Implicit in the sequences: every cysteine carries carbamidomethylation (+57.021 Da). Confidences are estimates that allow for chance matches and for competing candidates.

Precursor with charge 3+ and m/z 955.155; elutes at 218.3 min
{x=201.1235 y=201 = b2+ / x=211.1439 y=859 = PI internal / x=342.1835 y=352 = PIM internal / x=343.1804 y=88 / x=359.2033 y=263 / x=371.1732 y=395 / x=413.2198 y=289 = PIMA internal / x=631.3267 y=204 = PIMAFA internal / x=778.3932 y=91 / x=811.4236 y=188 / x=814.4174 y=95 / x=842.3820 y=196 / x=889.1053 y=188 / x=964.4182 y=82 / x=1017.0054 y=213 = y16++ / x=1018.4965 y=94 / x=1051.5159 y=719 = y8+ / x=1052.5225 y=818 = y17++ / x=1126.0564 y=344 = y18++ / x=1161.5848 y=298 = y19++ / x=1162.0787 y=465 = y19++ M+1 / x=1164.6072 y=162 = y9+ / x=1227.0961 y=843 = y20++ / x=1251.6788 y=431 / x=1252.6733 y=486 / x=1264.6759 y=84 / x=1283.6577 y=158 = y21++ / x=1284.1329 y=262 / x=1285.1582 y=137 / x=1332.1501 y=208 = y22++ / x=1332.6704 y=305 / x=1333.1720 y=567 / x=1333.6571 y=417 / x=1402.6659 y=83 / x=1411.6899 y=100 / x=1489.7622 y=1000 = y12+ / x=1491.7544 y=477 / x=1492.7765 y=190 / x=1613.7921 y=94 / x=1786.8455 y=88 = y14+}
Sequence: TVPIMAFAFVCHPEVLPIYTELCR
Certainty: 0.90
Molecular formula: C132H203N31O34S3
Cleavages seen: 11 of 23
Measured neutral mass: 2862.443 Da
Residues whose order the peaks leave open: T1-V2, F9-V10, C11-H12, P13-V15, P17-R24

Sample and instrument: organism=Homo sapiens. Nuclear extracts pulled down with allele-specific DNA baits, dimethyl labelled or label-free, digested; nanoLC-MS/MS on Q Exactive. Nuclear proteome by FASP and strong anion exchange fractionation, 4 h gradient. The sample: strain: LoVo. Tandem mass spectra were obtained by HCD.